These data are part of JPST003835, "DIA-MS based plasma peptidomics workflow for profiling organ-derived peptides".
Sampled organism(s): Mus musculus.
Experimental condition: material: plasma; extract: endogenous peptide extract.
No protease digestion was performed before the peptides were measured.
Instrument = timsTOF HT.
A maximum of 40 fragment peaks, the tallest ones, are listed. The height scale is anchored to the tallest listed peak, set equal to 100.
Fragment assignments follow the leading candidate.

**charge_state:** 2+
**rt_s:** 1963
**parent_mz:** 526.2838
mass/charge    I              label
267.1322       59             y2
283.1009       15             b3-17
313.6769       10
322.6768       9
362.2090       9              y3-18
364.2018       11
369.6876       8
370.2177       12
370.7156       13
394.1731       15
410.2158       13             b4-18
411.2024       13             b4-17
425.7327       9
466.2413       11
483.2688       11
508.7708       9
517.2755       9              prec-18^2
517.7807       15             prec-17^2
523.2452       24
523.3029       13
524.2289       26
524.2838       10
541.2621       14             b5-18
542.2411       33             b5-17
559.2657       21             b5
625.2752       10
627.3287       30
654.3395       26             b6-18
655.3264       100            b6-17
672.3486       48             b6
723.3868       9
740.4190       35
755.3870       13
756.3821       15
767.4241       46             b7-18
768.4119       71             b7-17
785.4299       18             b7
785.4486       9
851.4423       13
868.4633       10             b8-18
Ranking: {"QGNKMLLTF": "good, 90%"}
Molecular formula: C47H78N12O13S; Calculated monoisotopic mass: 1050.5532 Da; Precursor error: -0.1 ppm; Matched intensity: 61%; Cleavages seen: 3 of 8